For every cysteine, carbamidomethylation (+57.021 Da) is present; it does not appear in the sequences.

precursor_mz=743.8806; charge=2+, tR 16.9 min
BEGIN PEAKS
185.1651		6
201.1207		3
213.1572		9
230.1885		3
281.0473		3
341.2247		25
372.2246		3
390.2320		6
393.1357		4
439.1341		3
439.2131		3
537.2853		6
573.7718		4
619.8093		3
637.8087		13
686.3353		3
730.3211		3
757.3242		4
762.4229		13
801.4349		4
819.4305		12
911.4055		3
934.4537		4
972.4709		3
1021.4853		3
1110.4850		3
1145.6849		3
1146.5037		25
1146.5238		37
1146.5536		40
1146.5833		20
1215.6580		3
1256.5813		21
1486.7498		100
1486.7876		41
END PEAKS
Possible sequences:
#1 VLQPDDGPQFATAK (0.90)
Calculated monoisotopic mass: 1485.7464 Da; Share of listed intensity explained: 60%; Bond coverage: 6 of 13; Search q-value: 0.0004; Precursor neutral mass: 1485.747 Da
Annotation:
p+: 1486.7498
y11+: 1146.5536
b3+: 341.2247
y12-H2O+: 1256.5813
y7+: 762.4229
y12++: 637.8087
y8+: 819.4305
b2+: 213.1572
a2+: 185.1651
y4+: 390.2320
y11++: 573.7718
y8-H2O+: 801.4349
y9+: 934.4537
y2-NH3+: 201.1207
y4-H2O+: 372.2246

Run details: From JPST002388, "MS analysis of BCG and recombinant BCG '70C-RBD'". Sample conditions: organism: Mycobacterium bovis BCG; medium: Sauton medium; extract: SDS-PAGE gel band, in-gel trypsin digest. The proteins had been digested by trypsin. Spectra were acquired on TripleTOF 5600.